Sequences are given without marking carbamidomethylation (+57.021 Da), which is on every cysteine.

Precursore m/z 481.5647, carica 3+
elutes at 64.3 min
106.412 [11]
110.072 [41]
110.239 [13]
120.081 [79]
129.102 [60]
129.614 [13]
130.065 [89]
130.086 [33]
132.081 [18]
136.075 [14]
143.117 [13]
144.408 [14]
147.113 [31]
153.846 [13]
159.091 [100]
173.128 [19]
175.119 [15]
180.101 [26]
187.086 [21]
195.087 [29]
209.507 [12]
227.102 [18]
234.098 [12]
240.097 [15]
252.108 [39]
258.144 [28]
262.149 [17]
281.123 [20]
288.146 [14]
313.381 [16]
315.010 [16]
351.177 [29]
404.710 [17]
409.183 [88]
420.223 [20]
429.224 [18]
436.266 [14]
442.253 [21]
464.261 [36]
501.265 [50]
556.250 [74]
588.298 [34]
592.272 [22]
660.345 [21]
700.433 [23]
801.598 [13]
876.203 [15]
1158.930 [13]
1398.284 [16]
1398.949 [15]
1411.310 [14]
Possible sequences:
  GHGVLWSNGDSWK: very high
Chemical formula: C65H91N19O19
Calculated mass: 1441.6739 Da
Matched intensity: 33%
Backbone bonds with an ion: 7 of 12
From protein: Uncharacterized protein (LOC115574503, A0A671X3S2)
Location: 124-136
Protein's organism: Sparus aurata
Precursor neutral mass: 1441.672 Da
Explained peaks: 147.113: y1; 420.223: y3; 592.272: y5; 195.087: b2; 252.108: b3; 351.177: b4; 464.261: b5; 129.102: y1-H2O; 130.086: y1-NH3; 234.098: b3-H2O; 436.266: a5; 110.072: imm. H; 159.091: imm. W

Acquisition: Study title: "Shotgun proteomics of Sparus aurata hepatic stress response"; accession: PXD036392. Sample from Sparus aurata. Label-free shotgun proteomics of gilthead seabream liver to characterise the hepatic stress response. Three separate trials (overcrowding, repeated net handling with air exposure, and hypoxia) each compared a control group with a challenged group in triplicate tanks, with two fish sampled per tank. The sample: material: liver; trial: overcrowding; time: 54 days. The proteins had been digested by trypsin. Instrument | Q Exactive.